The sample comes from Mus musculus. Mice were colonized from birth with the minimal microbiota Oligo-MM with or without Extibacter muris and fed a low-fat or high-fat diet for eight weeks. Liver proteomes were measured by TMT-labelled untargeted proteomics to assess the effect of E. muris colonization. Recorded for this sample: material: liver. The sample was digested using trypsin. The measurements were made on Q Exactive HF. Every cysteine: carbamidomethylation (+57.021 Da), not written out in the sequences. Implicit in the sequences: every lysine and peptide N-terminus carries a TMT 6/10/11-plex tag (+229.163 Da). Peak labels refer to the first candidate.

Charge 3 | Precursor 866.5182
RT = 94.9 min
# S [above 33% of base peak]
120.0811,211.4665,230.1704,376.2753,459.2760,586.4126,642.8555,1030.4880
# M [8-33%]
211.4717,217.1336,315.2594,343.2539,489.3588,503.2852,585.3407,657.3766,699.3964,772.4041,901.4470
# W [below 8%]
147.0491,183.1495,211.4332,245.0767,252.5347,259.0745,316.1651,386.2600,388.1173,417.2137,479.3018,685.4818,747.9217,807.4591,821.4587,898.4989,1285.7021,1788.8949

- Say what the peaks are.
  376.2753 (y(1)), 489.3588 (y(2)), 586.4126 (y(3)), 685.4818 (y(4)), 343.2539 (b(1)), 503.2852 (b(2)), 479.3018 (b(4)++), 585.3407 (b(6)++), 642.8555 (b(7)++), 699.3964 (b(8)++), 747.9217 (b(9)++), 821.4587 (b(10)++), 898.4989 (b(12)-H2O++), 315.2594 (a(1)), 316.1651 (PFA internal), 417.2137 (PFAT internal), 120.0811 (immonium F), 230.1704 (tag ion)

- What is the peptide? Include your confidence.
  - ICPKPDDLPFATVVPLK	confident, 99%

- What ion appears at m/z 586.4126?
  Assignment for m/z 586.4126: y(3), i.e. the last 3 residues (PLK), charge 1+.

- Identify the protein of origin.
  Beta-2-glycoprotein 1 (Apoh, Q01339), residues 22 to 38.

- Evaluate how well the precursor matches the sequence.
  Expected m/z 866.5163; deviation +2.2 ppm.

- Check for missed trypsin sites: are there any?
  There are none.